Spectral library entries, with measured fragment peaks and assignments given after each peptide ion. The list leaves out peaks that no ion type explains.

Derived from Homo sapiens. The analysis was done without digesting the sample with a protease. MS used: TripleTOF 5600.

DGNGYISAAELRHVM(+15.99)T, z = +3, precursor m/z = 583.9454
<peaks>
136.076 ; intensité 494 <imm. Y>
249.087 ; intensité 120 <y(2)-H2O>
267.098 ; intensité 140 <y(2)>
344.121 ; intensité 210 <b(4)>
490.159 ; intensité 178 <b(5)-NH3>
622.323 ; intensité 836 <y(11)++>
708.415 ; intensité 118 <y(6)-CH4SO>
772.408 ; intensité 166 <y(6)>
901.465 ; intensité 168 <y(7)>
908.498 ; intensité 107 <y(8)-CH4SO>
972.496 ; intensité 143 <y(8)>
1043.546 ; intensité 165 <y(9)>
1130.560 ; intensité 1000 <y(10)>
1243.664 ; intensité 621 <y(11)>
1406.710 ; intensité 310 <y(12)>
1463.724 ; intensité 583 <y(13)>
1560.760 ; intensité 153 <y(14)-NH3>
1577.791 ; intensité 262 <y(14)>
1749.824 ; intensité 523 <prec>
</peaks>
Match confidence: 99%

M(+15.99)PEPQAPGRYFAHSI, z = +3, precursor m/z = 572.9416
<peaks>
110.073 ; intensité 879 <imm. H>
136.076 ; intensité 175 <imm. Y>
181.096 ; intensité 259 <b(2)-CH4SO>
219.132 ; intensité 336 <y(2)>
245.098 ; intensité 338 <b(2)>
310.137 ; intensité 451 <b(3)-CH4SO>
374.135 ; intensité 283 <b(3)>
681.316 ; intensité 152 <b(12)++>
1047.533 ; intensité 150 <y(9)>
1118.568 ; intensité 226 <y(10)>
1297.627 ; intensité 438 <b(12)-CH4SO>
1325.691 ; intensité 323 <y(12)-H2O>
1343.689 ; intensité 1000 <y(12)>
1569.808 ; intensité 207 <y(14)>
</peaks>
Match confidence: 99%

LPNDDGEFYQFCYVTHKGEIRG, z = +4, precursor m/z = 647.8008
<peaks>
110.074 ; intensité 398 <imm. H>
120.083 ; intensité 866 <imm. F>
136.077 ; intensité 1000 <imm. Y>
292.131 ; intensité 139 <int(YQ)>
327.132 ; intensité 88 <int(PND)>
345.220 ; intensité 282 <y(3)>
442.158 ; intensité 173 <int(PNDD)>
513.249 ; intensité 107 <y(13)+++>
531.291 ; intensité 228 <y(5)>
659.384 ; intensité 318 <y(6)>
741.300 ; intensité 112 <b(7)>
796.440 ; intensité 91 <y(7)>
860.373 ; intensité 133 <a(8)>
888.373 ; intensité 202 <b(8)>
897.497 ; intensité 308 <y(8)>
996.559 ; intensité 127 <y(9)>
1262.628 ; intensité 189 <y(11)>
1409.704 ; intensité 435 <y(12)>
1520.739 ; intensité 241 <y(13)-NH3>
1537.750 ; intensité 146 <y(13)>
1700.811 ; intensité 133 <y(14)>
</peaks>
Match confidence: 99%